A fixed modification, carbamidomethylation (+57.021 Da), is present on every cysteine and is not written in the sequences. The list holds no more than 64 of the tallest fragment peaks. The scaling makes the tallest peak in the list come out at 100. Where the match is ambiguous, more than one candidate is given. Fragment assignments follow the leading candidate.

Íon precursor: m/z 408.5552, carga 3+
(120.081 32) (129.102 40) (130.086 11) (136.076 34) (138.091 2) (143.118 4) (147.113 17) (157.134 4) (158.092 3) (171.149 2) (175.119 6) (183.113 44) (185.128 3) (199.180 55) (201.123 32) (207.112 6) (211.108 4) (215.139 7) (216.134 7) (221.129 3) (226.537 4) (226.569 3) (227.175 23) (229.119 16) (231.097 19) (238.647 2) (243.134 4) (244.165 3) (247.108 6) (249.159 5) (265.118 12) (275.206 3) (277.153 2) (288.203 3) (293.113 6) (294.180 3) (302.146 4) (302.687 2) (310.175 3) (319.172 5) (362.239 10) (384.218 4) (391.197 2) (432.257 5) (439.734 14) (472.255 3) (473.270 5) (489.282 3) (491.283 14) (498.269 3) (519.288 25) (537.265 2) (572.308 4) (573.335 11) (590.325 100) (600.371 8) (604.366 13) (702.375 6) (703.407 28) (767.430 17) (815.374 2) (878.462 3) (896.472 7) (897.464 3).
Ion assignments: 147.113 y1, 275.206 y2, 362.239 y3, 491.283 y4, 604.366 y5, 302.687 y5²⁺, 767.430 y6, 384.218 y6²⁺, 896.472 y7, 498.269 y8²⁺, 229.119 b2, 129.102 y1-H2O, 130.086 y1-NH3, 473.270 y4-H2O, 878.462 y7-H2O, 439.734 y7-H2O²⁺, 211.108 b2-H2O, 310.175 b3-H2O, 201.123 a2, 136.076 immonium Y
Suggested sequence: EVVEYLESKK - almost certain
Mods: none
Molecular formula: C55H90N12O19
Monoisotopic mass: 1222.6445 Da
Share of listed intensity explained: 34%
Bond coverage: 8 of 9
Source protein: Ribosome-binding factor A (rbfA, H9UA09)
Order not shown by the fragments: E1-V2

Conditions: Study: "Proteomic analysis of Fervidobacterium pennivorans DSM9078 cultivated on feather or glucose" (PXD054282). Sample: Fervidobacterium pennivorans DSM 9078. The sample: strain: DSM 9078; genome: CP003260. Digestion: trypsin. Instrument | Orbitrap Exploris 480.